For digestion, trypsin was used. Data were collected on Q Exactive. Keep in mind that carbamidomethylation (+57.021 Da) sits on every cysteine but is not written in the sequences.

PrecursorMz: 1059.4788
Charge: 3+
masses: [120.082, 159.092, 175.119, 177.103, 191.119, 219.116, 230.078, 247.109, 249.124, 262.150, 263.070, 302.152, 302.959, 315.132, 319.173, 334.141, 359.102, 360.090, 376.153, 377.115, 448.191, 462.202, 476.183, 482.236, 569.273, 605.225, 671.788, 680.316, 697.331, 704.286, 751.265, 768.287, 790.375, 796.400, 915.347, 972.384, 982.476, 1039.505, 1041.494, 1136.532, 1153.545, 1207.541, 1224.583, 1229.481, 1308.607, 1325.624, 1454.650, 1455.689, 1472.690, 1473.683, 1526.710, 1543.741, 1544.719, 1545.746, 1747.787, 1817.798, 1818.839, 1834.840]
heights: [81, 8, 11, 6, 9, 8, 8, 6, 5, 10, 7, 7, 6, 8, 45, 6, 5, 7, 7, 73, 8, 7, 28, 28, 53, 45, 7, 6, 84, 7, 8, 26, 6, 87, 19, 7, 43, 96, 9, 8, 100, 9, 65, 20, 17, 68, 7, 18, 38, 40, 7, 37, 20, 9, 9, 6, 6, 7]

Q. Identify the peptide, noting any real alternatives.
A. NDM[Oxidation]VEYFGEQLSGFAFTANGWVQSYGSR [99%]

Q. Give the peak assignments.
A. 120.082 = Imm-F | 159.092 = Imm-W | 175.119 = y1 | 230.078 = b2 | 249.124 = internal FT | 262.150 = y2 | 263.070 = internal DM[Oxidation] | 315.132 = internal GEQ | 319.173 = y3 | 334.141 = internal FGE | 359.102 = b3-H2O | 360.090 = b3-NH3 | 376.153 = internal M[Oxidation]VE | 377.115 = b3 | 462.202 = internal FGEQ | 476.183 = b4 | 482.236 = y4 | 569.273 = y5 | 605.225 = b5 | 697.331 = y6 | 704.286 = b6-CH4SO | 751.265 = b6-NH3 | 768.287 = b6 | 796.400 = y7 | 915.347 = b7 | 972.384 = b8 | 982.476 = y8 | 1039.505 = y9 | 1136.532 = y10-NH3 | 1153.545 = y10 | 1207.541 = y11-NH3 | 1224.583 = y11 | 1229.481 = b10 | 1308.607 = y12-NH3 | 1325.624 = y12 | 1455.689 = y13-NH3 | 1472.690 = y13 | 1473.683 = y13 iso1 | 1526.710 = y14-NH3 | 1543.741 = y14 | 1747.787 = y16 | 1817.798 = y17-NH3 | 1834.840 = y17

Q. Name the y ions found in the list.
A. y1, y2, y3, y4, y5, y6, y7, y8, y9, y10, y11, y12, y13, y14, y16 and y17.

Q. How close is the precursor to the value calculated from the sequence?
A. Theoretical m/z = 1059.4733, thus error = +5.2 ppm.

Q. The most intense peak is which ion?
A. m/z: 1153.545 | Ion: y10 | Description: the last 10 residues (NGWVQSYGSR), charge 1+

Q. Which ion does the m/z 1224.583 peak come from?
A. m/z 1224.583 is assigned as y11, that is, the last 11 residues (ANGWVQSYGSR), charge 1+.